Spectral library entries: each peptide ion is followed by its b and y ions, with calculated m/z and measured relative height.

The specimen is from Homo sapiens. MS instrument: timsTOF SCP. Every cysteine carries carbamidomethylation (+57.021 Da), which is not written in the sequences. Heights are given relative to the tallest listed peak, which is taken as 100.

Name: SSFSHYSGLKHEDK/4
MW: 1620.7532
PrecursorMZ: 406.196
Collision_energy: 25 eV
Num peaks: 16
262.140 60 y2+
385.214 30 y6++
391.182 38 y3+
457.241 45 y8++
528.241 64 y4+
538.772 37 y9++
546.231 16 b5+
607.302 82 y10++
616.296 26 b11++
650.818 100 y11++
656.336 44 y5+
709.294 30 b6+
724.352 41 y12++
826.442 14 y7+
913.474 18 y8+
1076.537 32 y9+

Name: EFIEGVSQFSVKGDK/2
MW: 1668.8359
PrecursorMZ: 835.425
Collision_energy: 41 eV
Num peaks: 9
277.118 100 b2+
390.202 38 b3+
447.256 38 y4+
546.325 42 y5+
576.266 21 b5+
633.357 25 y6+
675.335 53 b6+
780.425 32 y7+
995.516 60 y9+

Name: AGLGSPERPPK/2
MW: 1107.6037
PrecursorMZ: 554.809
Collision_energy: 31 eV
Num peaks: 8
242.150 41 b3+
244.166 47 y2+
341.218 40 y3+
386.203 43 b5+
497.319 50 y4+
723.415 36 y6+
810.447 61 y7+
867.468 100 y8+

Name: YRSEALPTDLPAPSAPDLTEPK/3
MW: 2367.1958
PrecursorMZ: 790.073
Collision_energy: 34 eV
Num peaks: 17
400.213 37 y7++
517.251 60 b9++
527.774 100 y10++
573.793 25 b10++
587.340 42 y5+
607.283 51 b5+
611.819 51 y12++
622.320 59 b11++
657.838 69 b12++
720.367 29 b6+
799.420 39 y7+
824.925 57 y16++
870.457 40 y8+
918.468 37 b8+
1054.542 21 y10+
1125.579 34 y11+
1222.631 6 y12+

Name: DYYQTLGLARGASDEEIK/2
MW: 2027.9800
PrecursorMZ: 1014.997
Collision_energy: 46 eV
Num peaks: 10
260.197 100 y2+
279.098 58 b2+
389.239 75 y3+
442.161 58 b3+
518.282 49 y4+
570.219 43 b4+
784.351 63 b6+
841.373 64 b7+
1245.643 38 y12+
1511.713 40 b14+

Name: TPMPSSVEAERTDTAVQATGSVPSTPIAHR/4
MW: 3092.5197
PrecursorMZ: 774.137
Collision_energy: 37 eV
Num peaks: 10
439.746 74 y8++
593.352 32 y5+
694.399 100 y6+
700.333 70 b7+
781.432 69 y7+
836.896 25 b16++
878.484 97 y8+
900.925 99 b17++
1029.456 42 b10+
1222.654 25 y12+

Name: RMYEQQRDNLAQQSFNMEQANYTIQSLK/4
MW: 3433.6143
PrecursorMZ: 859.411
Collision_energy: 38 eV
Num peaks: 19
426.745 100 y7++
475.287 28 y4+
588.372 95 y5+
667.817 61 b10++
689.419 41 y6+
703.336 65 b11++
713.356 57 y12++
767.365 65 b12++
831.394 66 b13++
852.483 18 y7+
874.910 81 b14++
887.427 56 y15++
948.445 55 b15++
966.525 62 y8+
1005.466 48 b16++
1037.563 56 y9+
1070.986 58 b17++
1135.507 73 b18++
1165.621 20 y10+

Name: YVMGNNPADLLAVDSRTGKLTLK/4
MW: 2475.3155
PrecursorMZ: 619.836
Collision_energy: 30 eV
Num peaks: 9
451.201 73 b4+
565.244 49 b5+
644.883 66 y12++
679.287 92 b6+
701.425 65 y13++
757.967 100 y14++
815.480 85 y15++
1003.626 7 y9+
1058.546 7 b20++

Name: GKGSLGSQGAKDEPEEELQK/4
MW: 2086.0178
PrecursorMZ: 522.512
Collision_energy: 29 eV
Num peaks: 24
275.171 45 y2+
294.161 73 b7++
330.177 50 b4+
388.255 100 y3+
443.261 33 b5+
486.267 47 b11++
500.283 40 b6+
517.298 33 y4+
543.781 57 b12++
587.315 40 b7+
608.302 25 b13++
622.804 46 y10++
646.341 95 y5+
686.833 48 y12++
715.373 82 b8+
721.350 65 b15++
750.862 35 y13++
775.383 53 y6+
794.378 25 y14++
843.432 51 b10+
850.392 35 b17++
872.436 10 y7+
1116.505 24 y9+
1215.596 17 b13+

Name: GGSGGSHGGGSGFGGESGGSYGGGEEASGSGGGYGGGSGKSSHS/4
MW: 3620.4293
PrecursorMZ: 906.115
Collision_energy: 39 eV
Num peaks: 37
417.173 51 y4+
430.696 20 y10++
501.705 58 b13++
530.216 67 b14++
540.739 70 y12++
545.268 32 y5+
558.726 52 b15++
623.248 57 b16++
666.764 55 b17++
669.787 100 y16++
695.274 47 b18++
711.281 57 b10+
713.303 34 y17++
723.785 79 b19++
746.343 67 y8+
748.822 16 y18++
767.301 78 b20++
803.364 41 y9+
855.334 57 b12+
860.386 42 y10+
877.344 53 b22++
877.864 40 y20++
906.375 77 y21++
934.886 87 y22++
963.396 51 y23++
1002.402 80 b13+
1044.928 64 y24++
1059.424 74 b14+
1063.408 48 b26++
1088.444 6 y25++
1098.926 57 b27++
1116.445 27 b15+
1116.955 36 y26++
1145.466 47 y27++
1188.982 39 y28++
1245.488 69 b16+
1332.520 57 b17+

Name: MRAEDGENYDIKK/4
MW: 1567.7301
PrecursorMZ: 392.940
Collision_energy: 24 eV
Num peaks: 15
275.208 49 y2+
288.149 68 b2+
302.131 78 b5++
359.186 64 b3+
388.292 96 y3+
390.716 58 y6++
483.748 91 y8++
488.229 57 b4+
503.319 37 y4+
603.255 51 b5+
660.277 67 b6+
666.382 100 y5+
780.425 45 y6+
789.320 66 b7+
909.468 52 y7+

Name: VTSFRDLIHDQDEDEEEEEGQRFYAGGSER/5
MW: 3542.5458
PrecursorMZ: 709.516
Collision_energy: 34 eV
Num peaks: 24
391.194 26 y3+
448.215 46 y4+
505.237 80 y5+
576.274 50 y6+
585.786 56 y10++
591.325 35 b5+
592.807 36 b10++
614.297 77 y11++
656.836 70 b11++
678.818 55 y12++
714.349 61 b12++
739.337 38 y7+
743.339 43 y13++
778.871 50 b13++
807.861 100 y14++
819.436 50 b7+
836.384 23 b14++
900.905 35 b15++
932.520 36 b8+
965.427 49 b16++
1029.948 30 b17++
1069.579 24 b9+
1094.469 35 b18++
1184.606 26 b10+

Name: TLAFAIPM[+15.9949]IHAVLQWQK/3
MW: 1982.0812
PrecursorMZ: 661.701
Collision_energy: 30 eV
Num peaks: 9
433.245 86 b4+
589.309 31 y4+
591.821 8 b11++
702.393 85 y5+
740.411 100 y12++
775.929 76 y13++
849.463 95 y14++
884.982 95 y15++
1009.558 35 y8+